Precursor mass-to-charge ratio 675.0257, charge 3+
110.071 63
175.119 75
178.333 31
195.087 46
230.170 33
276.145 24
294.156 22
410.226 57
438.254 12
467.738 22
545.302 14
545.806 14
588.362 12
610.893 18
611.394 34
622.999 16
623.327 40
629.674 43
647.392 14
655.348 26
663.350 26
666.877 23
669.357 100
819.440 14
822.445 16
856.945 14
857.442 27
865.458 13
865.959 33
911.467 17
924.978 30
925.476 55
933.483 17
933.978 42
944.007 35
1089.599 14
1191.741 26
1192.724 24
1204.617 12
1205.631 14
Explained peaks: 110.071 = immonium H; 175.119 = y1; 195.087 = b2; 230.170 = cleaved tag; 276.145 = b3-18; 294.156 = b3; 410.226 = y8^2; 438.254 = b6^2; 467.738 = y9^2; 545.302 = b8^2; 545.806 = b8^2+i; 588.362 = y5; 819.440 = y8; 856.945 = y14-17^2; 857.442 = y14-17^2+i; 865.458 = y14^2; 924.978 = b16^2; 925.476 = b16^2+i; 1089.599 = b8; 1204.617 = b9; 1205.631 = b9+i
Assignment: HGVSHK[TMT6plex]VDDSSGSIGRR
P(correct): 0.90
Not ruled out: none
Modifications: a TMT 6/10/11-plex tag on K6; Molecular formula: C80[13C]4H140N29[15N]O28; Precursor error: -0.3 ppm; Share of listed intensity explained: 50%; Bond coverage: 7 of 16; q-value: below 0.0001; Protein match: Glycine--tRNA ligase (GARS1, P41250); Neutral mass: 2022.055 Da; Stretches of unproven order: H1-G2, S4-K6, V7-D8, S10-G12, S13-R16

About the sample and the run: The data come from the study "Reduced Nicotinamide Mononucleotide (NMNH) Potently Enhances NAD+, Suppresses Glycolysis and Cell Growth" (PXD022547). The sample comes from Homo sapiens. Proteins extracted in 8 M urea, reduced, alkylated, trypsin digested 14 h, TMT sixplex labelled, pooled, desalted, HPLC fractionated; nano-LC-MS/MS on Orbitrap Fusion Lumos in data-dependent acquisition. Sample conditions: material: cultured cells. The digestion used trypsin. Note that the data were acquired on Orbitrap Fusion Lumos with HCD fragmentation.